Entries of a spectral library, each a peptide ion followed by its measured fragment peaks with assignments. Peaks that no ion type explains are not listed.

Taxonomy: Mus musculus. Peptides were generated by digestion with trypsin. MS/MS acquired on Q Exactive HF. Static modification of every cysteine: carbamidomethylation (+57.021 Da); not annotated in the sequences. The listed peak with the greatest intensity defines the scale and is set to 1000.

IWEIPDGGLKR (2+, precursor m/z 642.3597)
159.092;73 [imm. W],
175.119;155 [y1],
272.175;195 [a2],
300.171;592 [b2],
316.129;186 [internal-WE],
371.714;46 [y7 2+],
428.255;50 [y8 2+],
429.213;530 [b3],
530.340;391 [y5],
742.421;1000 [y7],
855.501;132 [y8],
984.547;433 [y9]
Estimated probability: 0.99

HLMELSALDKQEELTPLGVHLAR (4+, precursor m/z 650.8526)
101.071;38 [imm. Q],
102.055;117 [imm. E],
104.053;28 [imm. M],
110.072;434 [imm. H],
171.113;36 [internal-LG],
175.119;124 [y1],
183.149;200 [internal-PL-CO],
187.144;33 [internal-LT-CO],
201.123;26 [internal-LS],
211.145;46 [internal-PL],
215.139;112 [internal-LT],
223.155;344 [a2],
233.095;26 [internal-ME-CO],
244.129;30 [internal-DK],
246.156;49 [y2],
248.653;193 [y4 2+],
251.150;575 [b2],
259.092;33 [internal-EE],
261.090;101 [internal-ME],
268.165;124 [internal-PLG],
326.698;154 [y6 2+],
347.171;33 [b6-H2O 2+],
359.240;139 [y3],
364.181;38 [b3-H2O],
374.174;26 [internal-LME],
382.192;45 [b3],
387.150;34 [internal-QEE],
431.766;798 [y8 2+],
482.289;109 [y9 2+],
496.299;324 [y4],
511.233;116 [b4],
580.290;34 [b15 3+],
580.630;43 [b15 3+ M+1],
595.369;49 [y5],
624.316;131 [b5],
646.597;84 [prec-NH3 4+],
693.338;45 [b6-H2O],
698.348;86 [b12 2+],
711.351;136 [b6],
754.361;30 [b13-NH3 2+],
762.870;254 [b13 2+],
765.471;235 [y7],
782.386;178 [b7],
819.412;47 [b14 2+],
860.930;96 [b15-H2O 2+],
862.526;1000 [y8],
869.931;96 [b15 2+],
870.435;124 [b15 2+ M+1],
895.469;134 [b8],
963.571;122 [y9],
1010.497;176 [b9],
1045.583;31 [y19 2+],
1138.584;33 [b10]
Estimated probability: 0.99

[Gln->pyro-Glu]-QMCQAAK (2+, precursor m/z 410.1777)
101.071;79 [imm. Q],
129.102;1000 [y1-H2O],
130.086;422 [y1-NH3],
133.043;654 [imm. C(cam)],
147.113;623 [y1],
201.123;228 [y2-NH3],
215.085;148 [a2],
218.150;366 [y2],
243.080;103 [b2],
289.187;424 [y3],
360.135;273 [internal-CQA],
399.235;288 [y4-H2O],
400.219;284 [y4-NH3],
403.111;244 [b3],
417.245;351 [y4],
577.275;515 [y5]
Estimated probability: 0.99

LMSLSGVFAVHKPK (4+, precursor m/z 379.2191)
104.053;139 [imm. M],
110.072;146 [imm. H],
120.081;1000 [imm. F],
129.102;554 [y1-H2O],
130.086;31 [y1-NH3],
147.113;112 [y1],
157.097;44 [internal-GV],
173.129;141 [internal-SL-CO],
191.118;190 [internal-FA-CO],
201.124;52 [internal-SL],
217.137;269 [a2],
219.113;224 [internal-FA],
226.155;62 [y2-H2O],
237.135;107 [internal-VH],
244.129;52 [internal-SGV],
244.166;262 [y2],
245.132;289 [b2],
255.163;57 [y4 2+],
258.144;33 [internal-LSG],
266.161;413 [internal-HK],
304.166;42 [a3],
304.697;50 [y5 2+],
308.172;111 [internal-AVH],
314.152;261 [b3-H2O],
332.163;245 [b3],
340.216;120 [y6 2+],
372.260;197 [y3],
413.751;488 [y7 2+],
427.242;44 [b4-H2O],
436.268;56 [internal-AVHK],
455.240;62 [internal-FAVH],
463.283;37 [y8 2+],
491.795;109 [y9 2+],
509.322;205 [y4],
608.388;177 [y5],
679.425;197 [y6],
826.493;60 [y7]
Estimated probability: 0.99